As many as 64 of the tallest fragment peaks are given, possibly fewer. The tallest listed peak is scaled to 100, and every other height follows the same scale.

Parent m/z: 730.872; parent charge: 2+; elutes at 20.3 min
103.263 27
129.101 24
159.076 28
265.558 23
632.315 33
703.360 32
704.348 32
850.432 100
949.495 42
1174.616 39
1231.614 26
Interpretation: TGAGPQVFAADEAVK
Confidence in the match: firm
Modified residues: none
Elemental formula: C64H101N17O22
Calculated monoisotopic mass: 1459.7307 Da
Backbone bonds with an ion: 7 of 14
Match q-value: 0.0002
Protein: Propanediol utilization microcompartment protein PduB (CPZ25_010725, A0A4P9C8C6)
Residues: 78-92
Observed mass: 1459.729 Da
Order not shown by the fragments: T1-G2, P5-Q6, A10-K15
Fragment matches: 129.101 y1-H2O; 159.076 b2; 632.315 y6; 703.360 y7; 850.432 y8; 949.495 y9; 1174.616 y11; 1231.614 y12

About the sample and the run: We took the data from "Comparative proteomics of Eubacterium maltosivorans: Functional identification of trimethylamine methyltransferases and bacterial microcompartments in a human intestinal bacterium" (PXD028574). organism=Eubacterium maltosivorans. Conditions of this sample: material: cells; medium: basal medium with 2.5 g/L peptone and 2.5 g/L yeast extract; time: late exponential phase. Proteolysis: trypsin. Acquisition: HCD on Orbitrap Exploris 480.